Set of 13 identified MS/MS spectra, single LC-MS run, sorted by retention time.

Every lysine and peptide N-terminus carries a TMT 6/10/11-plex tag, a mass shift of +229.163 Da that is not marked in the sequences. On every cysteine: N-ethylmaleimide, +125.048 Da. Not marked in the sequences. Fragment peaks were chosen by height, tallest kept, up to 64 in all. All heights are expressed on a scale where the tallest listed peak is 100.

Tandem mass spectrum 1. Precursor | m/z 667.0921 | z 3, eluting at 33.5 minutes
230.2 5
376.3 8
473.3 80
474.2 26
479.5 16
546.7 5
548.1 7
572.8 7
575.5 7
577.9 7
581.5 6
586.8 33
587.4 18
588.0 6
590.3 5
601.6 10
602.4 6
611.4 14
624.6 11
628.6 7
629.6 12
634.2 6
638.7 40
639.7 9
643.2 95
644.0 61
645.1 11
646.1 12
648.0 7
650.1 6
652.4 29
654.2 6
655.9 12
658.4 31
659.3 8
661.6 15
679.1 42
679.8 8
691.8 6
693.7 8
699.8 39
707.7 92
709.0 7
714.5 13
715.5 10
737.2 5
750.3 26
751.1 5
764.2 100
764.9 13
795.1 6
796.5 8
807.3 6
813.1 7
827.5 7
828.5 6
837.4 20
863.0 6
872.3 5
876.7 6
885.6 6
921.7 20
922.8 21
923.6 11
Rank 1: QKLESQLAGIPK
Reliability: 99%
Backbone bonds with an ion: 7 of 11
Protein: ATP-binding cassette sub-family D member 2 (Abcd2, Q61285)
Organism: Mus musculus
Assignments:
376.3  y(1)
473.3  y(2)
714.5  y(5)
827.5  y(6)
479.5  b(4)^2+
679.1  b(8)^2+
707.7  b(9)^2+
764.2  b(10)^2+
586.8  b(6)^2+ or y(9)^2+
474.2  y(2) M+1

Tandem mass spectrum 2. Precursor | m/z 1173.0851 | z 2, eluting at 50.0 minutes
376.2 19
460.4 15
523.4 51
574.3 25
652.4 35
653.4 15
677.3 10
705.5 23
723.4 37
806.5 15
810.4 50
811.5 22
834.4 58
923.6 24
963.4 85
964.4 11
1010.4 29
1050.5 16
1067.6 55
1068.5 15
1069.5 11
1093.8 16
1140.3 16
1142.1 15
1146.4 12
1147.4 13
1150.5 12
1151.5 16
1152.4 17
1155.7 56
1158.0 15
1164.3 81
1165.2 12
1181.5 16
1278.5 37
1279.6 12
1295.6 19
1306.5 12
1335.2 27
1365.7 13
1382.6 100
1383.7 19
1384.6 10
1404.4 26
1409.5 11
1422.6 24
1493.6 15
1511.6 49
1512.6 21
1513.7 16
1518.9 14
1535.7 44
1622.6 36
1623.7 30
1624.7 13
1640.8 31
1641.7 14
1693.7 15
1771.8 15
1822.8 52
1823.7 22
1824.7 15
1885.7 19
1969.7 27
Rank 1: VMNMEESNNGSLSAEFK
Reliability: 99%
Backbone bonds with an ion: 15 of 16
Protein: Signal transducer and activator of transcription 3 (Stat3, P42227)
Organism: Mus musculus
Assignments:
376.2  y(1)
523.4  y(2)
652.4  y(3)
723.4  y(4)
810.4  y(5)
923.6  y(6)
1010.4  y(7)
1067.6  y(8)
1181.5  y(9)
1295.6  y(10)
1382.6  y(11)
1511.6  y(12)
1640.8  y(13)
1771.8  y(14)
1885.7  y(15)
460.4  b(2)
574.3  b(3)
834.4  b(5)
963.4  b(6)
1050.5  b(7)
1278.5  b(9)
1422.6  b(11)
1535.7  b(12)
1622.6  b(13)
1693.7  b(14)
1822.8  b(15)
1969.7  b(16)
1365.7  y(11)-NH3
1493.6  y(12)-H2O
1146.4  b(8)-H2O
1147.4  b(8)-NH3
677.3  a(4)
806.5  a(5)
705.5  b(4) or y(4)-H2O
1164.3  p-H2O^2+
653.4  y(3) M+1
811.5  y(5) M+1
964.4  b(6) M+1
1068.5  y(8) M+1
1279.6  b(9) M+1
1383.7  y(11) M+1
1512.6  y(12) M+1
1623.7  b(13) M+1
1641.7  y(13) M+1
1823.7  b(15) M+1

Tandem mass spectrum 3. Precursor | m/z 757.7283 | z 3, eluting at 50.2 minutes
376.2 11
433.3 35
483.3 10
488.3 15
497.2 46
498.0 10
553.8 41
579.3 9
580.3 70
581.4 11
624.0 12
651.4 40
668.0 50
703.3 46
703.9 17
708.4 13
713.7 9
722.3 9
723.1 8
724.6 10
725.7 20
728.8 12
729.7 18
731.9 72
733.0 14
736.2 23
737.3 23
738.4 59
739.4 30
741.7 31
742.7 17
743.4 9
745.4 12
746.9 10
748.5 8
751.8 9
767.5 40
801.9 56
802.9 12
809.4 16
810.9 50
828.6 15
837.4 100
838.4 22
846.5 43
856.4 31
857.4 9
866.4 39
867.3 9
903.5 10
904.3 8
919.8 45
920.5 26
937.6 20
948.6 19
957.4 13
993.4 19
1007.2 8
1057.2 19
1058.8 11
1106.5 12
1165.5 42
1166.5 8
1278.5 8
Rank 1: QFSYTHICAGASAFGK
Reliability: 99%
Backbone bonds with an ion: 12 of 15
Protein: Electron transfer flavoprotein subunit alpha, mitochondrial (Etfa, Q99LC5)
Organism: Mus musculus
Assignments:
376.2  y(1)
433.3  y(2)
580.3  y(3)
651.4  y(4)
738.4  y(5)
809.4  y(6)
866.4  y(7)
937.6  y(8)
1165.5  y(9)
1278.5  y(10)
708.4  y(11)^2+
957.4  y(15)^2+
856.4  b(5)
993.4  b(6)
497.2  b(6)^2+
1106.5  b(7)
553.8  b(7)^2+
668.0  b(8)^2+
703.3  b(9)^2+
731.9  b(10)^2+
767.5  b(11)^2+
810.9  b(12)^2+
846.5  b(13)^2+
919.8  b(14)^2+
488.3  b(2)-NH3
737.3  b(4)-H2O
801.9  b(12)-H2O^2+
837.4  b(13)-H2O^2+
948.6  b(15)^2+ or y(15)-H2O^2+
751.8  p-H2O^3+
581.4  y(3) M+1
739.4  y(5) M+1
857.4  b(5) M+1
867.3  y(7) M+1
1166.5  y(9) M+1

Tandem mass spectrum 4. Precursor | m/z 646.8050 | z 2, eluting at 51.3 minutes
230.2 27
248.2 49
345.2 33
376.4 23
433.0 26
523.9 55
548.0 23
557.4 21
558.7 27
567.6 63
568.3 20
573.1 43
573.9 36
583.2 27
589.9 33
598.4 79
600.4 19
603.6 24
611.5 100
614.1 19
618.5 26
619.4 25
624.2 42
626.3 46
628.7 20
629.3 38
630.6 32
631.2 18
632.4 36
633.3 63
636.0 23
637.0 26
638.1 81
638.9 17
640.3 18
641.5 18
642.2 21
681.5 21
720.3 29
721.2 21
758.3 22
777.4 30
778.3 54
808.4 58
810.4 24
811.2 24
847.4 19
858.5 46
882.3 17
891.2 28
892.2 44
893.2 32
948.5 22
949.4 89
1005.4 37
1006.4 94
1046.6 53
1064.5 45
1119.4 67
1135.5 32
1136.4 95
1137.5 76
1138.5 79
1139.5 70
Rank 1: DCFGCLR
Reliability: 90%
Backbone bonds with an ion: 3 of 6
Protein: Barrier-to-autointegration factor (Banf1, O54962)
Organism: Mus musculus
Assignments:
948.5  y(6)
345.2  b(1)
777.4  b(4)
1005.4  b(5)
573.1  y(4) or b(2)
720.3  b(3) or y(5)
638.1  p-H2O^2+

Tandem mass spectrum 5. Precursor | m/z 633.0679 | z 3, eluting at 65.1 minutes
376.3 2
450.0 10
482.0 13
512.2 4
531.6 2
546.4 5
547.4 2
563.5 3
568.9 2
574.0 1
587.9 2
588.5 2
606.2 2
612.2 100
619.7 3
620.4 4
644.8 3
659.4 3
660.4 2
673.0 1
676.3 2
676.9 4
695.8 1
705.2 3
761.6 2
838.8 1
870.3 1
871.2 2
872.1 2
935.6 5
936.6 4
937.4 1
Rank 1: M[+15.9949]KLDYILGLK
Reliability: 99%
Backbone bonds with an ion: 5 of 9
Protein: Small ribosomal subunit protein uS4 (Rps9, Q6ZWN5)
Organism: Mus musculus
Assignments:
546.4  y(3)
659.4  y(4)
935.6  y(6)
482.0  b(4)^2+
563.5  b(5)^2+
676.3  b(7)^2+
705.2  b(8)^2+
547.4  y(3) M+1
660.4  y(4) M+1
936.6  y(6) M+1

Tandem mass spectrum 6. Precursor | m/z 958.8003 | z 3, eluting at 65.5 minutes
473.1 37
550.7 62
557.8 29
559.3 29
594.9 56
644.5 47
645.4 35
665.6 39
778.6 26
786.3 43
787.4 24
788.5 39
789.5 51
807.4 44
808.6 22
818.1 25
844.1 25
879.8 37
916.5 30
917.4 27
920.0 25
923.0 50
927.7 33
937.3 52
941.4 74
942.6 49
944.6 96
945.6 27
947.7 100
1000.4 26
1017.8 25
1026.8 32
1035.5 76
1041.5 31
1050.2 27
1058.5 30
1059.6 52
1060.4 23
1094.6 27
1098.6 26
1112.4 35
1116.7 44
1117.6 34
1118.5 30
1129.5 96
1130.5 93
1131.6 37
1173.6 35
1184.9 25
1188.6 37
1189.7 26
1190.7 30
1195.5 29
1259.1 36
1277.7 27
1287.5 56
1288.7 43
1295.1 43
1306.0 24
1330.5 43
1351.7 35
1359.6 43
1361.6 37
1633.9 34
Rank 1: EGAMACTVAVEESIANHYNNQIR
Reliability: 90%
Backbone bonds with an ion: 9 of 22
Protein: NADPH-dependent 3-demethoxyubiquinone 3-hydroxylase, mitochondrial (Coq7, P97478)
Organism: Mus musculus
Assignments:
644.5  y(5)
807.4  y(6)
944.6  y(7)
1058.5  y(8)
1129.5  y(9)
665.6  y(11)^2+
844.1  y(14)^2+
879.8  y(15)^2+
559.3  b(8)^2+
1188.6  b(9)
1287.5  b(10)
789.5  y(6)-H2O
920.0  y(16)-H2O^2+
1000.4  b(7)-H2O
808.6  y(6) M+1
945.6  y(7) M+1
1189.7  b(9) M+1
1288.7  b(10) M+1

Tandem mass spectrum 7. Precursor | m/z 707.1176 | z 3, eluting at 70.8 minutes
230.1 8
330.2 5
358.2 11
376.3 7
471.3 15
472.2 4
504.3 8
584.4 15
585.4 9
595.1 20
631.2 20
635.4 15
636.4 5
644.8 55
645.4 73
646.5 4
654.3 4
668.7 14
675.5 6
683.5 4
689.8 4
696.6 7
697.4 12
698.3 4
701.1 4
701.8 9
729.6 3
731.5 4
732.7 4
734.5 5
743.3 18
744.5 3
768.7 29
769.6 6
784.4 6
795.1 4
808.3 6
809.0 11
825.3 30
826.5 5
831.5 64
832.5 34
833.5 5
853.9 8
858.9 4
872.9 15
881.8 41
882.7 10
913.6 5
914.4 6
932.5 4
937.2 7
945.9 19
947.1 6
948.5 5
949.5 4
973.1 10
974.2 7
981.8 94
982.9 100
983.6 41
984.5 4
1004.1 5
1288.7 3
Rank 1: QLLLSFKPVMQK
Reliability: 99%
Backbone bonds with an ion: 10 of 11
Protein: Eukaryotic translation initiation factor 4 gamma 2 (Eif4g2, Q62448)
Organism: Mus musculus
Assignments:
376.3  y(1)
504.3  y(2)
635.4  y(3)
831.5  y(5)
595.1  y(6)^2+
668.7  y(7)^2+
768.7  y(9)^2+
825.3  y(10)^2+
881.8  y(11)^2+
358.2  b(1)
471.3  b(2)
584.4  b(3)
697.4  b(4)
784.4  b(5)
1288.7  b(7)
644.8  b(7)^2+
743.3  b(9)^2+
809.0  b(10)^2+
913.6  b(6)-H2O
330.2  a(1)
472.2  b(2) M+1
636.4  y(3) M+1
698.3  b(4) M+1
832.5  y(5) M+1

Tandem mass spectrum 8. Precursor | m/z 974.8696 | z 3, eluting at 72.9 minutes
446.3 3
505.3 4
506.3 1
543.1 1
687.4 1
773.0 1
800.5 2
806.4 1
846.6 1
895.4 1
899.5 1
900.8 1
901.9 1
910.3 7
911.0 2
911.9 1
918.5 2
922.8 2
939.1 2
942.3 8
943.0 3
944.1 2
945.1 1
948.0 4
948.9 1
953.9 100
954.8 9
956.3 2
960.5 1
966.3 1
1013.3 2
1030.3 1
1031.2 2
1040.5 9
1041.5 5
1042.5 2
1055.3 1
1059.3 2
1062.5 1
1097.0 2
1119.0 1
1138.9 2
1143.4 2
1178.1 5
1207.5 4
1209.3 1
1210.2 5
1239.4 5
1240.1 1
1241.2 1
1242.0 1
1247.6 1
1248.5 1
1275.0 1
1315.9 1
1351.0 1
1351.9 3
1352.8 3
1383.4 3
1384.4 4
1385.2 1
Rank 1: TDGALLVNAM[+15.9949]FFKPHWDEK
Reliability: 99%
Backbone bonds with an ion: 3 of 18
Protein: Serpin H1 (Serpinh1, P19324)
Organism: Mus musculus
Assignments:
505.3  y(2)
1040.5  y(6)
1239.4  y(17)^2+
446.3  b(2)
942.3  b(13)^2+
506.3  y(2) M+1
1041.5  y(6) M+1

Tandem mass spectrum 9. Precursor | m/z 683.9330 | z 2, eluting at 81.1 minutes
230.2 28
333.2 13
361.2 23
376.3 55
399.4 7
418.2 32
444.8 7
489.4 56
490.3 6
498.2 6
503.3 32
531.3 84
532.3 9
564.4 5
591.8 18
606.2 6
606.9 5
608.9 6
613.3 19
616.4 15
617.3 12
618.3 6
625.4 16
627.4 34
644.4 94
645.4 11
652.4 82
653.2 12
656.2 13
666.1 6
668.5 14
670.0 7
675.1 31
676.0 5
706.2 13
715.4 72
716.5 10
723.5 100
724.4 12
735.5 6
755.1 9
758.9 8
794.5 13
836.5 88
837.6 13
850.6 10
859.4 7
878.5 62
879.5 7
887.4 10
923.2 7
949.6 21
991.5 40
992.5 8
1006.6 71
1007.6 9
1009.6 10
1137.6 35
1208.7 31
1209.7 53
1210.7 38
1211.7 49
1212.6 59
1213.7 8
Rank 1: MGLLAYLK
Reliability: 99%
Backbone bonds with an ion: 7 of 7
Protein: 1-acyl-sn-glycerol-3-phosphate acyltransferase gamma (Agpat3, Q9D517)
Organism: Mus musculus
Assignments:
376.3  y(1)
489.4  y(2)
652.4  y(3)
723.5  y(4)
836.5  y(5)
949.6  y(6)
1006.6  y(7)
361.2  b(1)
418.2  b(2)
531.3  b(3)
644.4  b(4)
715.4  b(5)
878.5  b(6)
991.5  b(7)
333.2  a(1)
503.3  a(3)
616.4  a(4)
675.1  p-H2O^2+
490.3  y(2) M+1
532.3  b(3) M+1
645.4  b(4) M+1
653.2  y(3) M+1
716.5  b(5) M+1
724.4  y(4) M+1
837.6  y(5) M+1
879.5  b(6) M+1
992.5  b(7) M+1
1007.6  y(7) M+1

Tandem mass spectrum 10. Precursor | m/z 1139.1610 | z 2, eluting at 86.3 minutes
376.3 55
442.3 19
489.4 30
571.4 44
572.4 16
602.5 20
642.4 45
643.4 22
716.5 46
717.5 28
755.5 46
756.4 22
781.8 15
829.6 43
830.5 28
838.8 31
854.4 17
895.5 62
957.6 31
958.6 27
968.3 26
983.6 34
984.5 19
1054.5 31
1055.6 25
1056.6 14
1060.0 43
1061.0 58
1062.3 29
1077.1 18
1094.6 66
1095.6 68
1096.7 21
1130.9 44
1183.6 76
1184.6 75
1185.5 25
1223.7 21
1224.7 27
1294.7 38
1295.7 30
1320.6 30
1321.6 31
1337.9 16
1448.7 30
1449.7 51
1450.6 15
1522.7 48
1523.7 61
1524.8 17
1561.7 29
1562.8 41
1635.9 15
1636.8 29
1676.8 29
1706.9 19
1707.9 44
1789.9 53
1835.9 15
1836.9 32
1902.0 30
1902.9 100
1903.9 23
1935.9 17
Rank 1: LVEALCAEHQINLIK
Reliability: 99%
Backbone bonds with an ion: 14 of 14
Protein: Small ribosomal subunit protein eS12 (Rps12, P63323)
Organism: Mus musculus
Assignments:
376.3  y(1)
489.4  y(2)
602.5  y(3)
716.5  y(4)
829.6  y(5)
957.6  y(6)
1094.6  y(7)
1223.7  y(8)
1294.7  y(9)
1522.7  y(10)
1635.9  y(11)
1706.9  y(12)
1835.9  y(13)
968.3  y(14)^2+
442.3  b(2)
571.4  b(3)
642.4  b(4)
755.5  b(5)
983.6  b(6)
1054.5  b(7)
1183.6  b(8)
1320.6  b(9)
1448.7  b(10)
1561.7  b(11)
1902.0  b(14)
572.4  b(3) M+1
643.4  b(4) M+1
756.4  b(5) M+1
830.5  y(5) M+1
984.5  b(6) M+1
1055.6  b(7) M+1
1295.7  y(9) M+1

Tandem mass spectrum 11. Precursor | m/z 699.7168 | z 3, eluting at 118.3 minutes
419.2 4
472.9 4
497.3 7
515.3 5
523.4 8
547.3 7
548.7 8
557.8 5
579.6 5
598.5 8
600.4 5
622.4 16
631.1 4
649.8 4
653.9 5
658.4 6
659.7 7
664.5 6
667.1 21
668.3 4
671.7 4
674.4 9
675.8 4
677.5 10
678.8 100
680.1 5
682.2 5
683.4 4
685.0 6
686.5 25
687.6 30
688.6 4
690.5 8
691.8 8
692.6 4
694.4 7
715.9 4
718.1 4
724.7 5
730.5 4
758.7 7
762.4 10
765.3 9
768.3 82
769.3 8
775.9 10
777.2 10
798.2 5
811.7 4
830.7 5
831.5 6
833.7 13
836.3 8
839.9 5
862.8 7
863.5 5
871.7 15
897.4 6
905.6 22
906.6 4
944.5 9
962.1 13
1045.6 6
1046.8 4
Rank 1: ILDPYITSEAAFQMLR
Reliability: 90%
Backbone bonds with an ion: 10 of 15
Protein: Type 2 lactosamine alpha-2,3-sialyltransferase (St3gal6, Q8VIB3)
Organism: Mus musculus
Assignments:
419.2  y(3)
547.3  y(4)
694.4  y(5)
765.3  y(6)
836.3  y(7)
831.5  b(5)
944.5  b(6)
1045.6  b(7)
523.4  b(7)^2+
667.1  b(10)^2+
775.9  b(12)^2+
905.6  b(14)^2+
962.1  b(15)^2+
622.4  b(9)-H2O^2+
1046.8  b(7) M+1

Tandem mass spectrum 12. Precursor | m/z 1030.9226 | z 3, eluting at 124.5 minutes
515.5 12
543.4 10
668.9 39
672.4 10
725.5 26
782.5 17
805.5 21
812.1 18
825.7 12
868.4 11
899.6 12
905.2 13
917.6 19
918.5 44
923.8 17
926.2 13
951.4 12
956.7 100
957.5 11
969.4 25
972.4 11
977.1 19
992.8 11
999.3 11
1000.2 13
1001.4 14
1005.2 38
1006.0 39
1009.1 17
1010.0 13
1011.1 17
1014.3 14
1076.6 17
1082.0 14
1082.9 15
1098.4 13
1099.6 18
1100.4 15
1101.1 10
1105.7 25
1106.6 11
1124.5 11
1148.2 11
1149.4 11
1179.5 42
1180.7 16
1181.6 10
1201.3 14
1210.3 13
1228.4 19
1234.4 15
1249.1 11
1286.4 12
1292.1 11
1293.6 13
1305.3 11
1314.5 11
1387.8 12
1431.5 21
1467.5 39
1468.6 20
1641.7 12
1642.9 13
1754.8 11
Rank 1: SLIEKPPILGGSFNPITGTMLSGFR
Reliability: 99%
Backbone bonds with an ion: 11 of 24
Protein: Mediator of RNA polymerase II transcription subunit 19 (Med19, Q8C1S0)
Organism: Mus musculus
Assignments:
868.4  y(8)
969.4  y(9)
1179.5  y(11)
1293.6  y(12)
1641.7  y(16)
1754.8  y(17)
1210.3  y(21)^2+
1387.8  y(24)^2+
543.4  b(3)
672.4  b(4)
668.9  b(8)^2+
725.5  b(9)^2+
782.5  b(11)^2+
899.6  b(13)^2+
956.7  b(14)^2+
1005.2  b(15)^2+
951.4  y(9)-H2O
515.5  b(5)^2+ or a(3)
1180.7  y(11) M+1
1642.9  y(16) M+1

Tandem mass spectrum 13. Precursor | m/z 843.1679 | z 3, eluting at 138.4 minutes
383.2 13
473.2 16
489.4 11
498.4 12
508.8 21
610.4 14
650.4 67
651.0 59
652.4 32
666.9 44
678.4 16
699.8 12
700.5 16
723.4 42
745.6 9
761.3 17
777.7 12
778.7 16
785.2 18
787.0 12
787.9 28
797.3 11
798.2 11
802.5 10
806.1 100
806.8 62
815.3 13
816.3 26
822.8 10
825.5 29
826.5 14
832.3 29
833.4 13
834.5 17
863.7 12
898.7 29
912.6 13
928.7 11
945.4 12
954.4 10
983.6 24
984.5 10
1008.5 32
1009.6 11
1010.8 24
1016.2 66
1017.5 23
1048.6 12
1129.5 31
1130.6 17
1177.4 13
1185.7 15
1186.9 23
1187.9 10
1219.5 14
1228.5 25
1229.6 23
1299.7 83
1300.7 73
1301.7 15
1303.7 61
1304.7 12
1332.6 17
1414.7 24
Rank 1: DCTSALALVPFSIKPLLR
Reliability: 90%
Backbone bonds with an ion: 8 of 17
Protein: Mitochondrial import receptor subunit TOM34 (Tomm34, Q9CYG7)
Organism: Mus musculus
Assignments:
498.4  y(4)
1299.7  y(9)
650.4  y(9)^2+
699.8  y(10)^2+
652.4  y(16)^3+
761.3  b(4)
832.3  b(5)
945.4  b(6)
1129.5  b(8)
1228.5  b(9)
1177.4  b(17)^2+
383.2  y(3)-H2O
1185.7  y(8)-NH3
833.4  b(5) M+1
1130.6  b(8) M+1
1229.6  b(9) M+1
1300.7  y(9) M+1

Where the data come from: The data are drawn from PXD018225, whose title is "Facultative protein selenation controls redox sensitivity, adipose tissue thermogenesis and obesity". The sample analysed here came from Mus musculus. The study developed a mass spectrometric method to detect selenium incorporated into proteins in place of sulfur, focusing on thermogenic adipose tissue in mice. It examined facultative selenocysteine incorporation at cysteine sites such as UCP1 C253 and the effect of dietary selenium supplementation. The proteins had been digested by trypsin. Spectra from LTQ Orbitrap Velos, fragmentation method CID. MS2 resolution: low (0.5 m/z tolerance).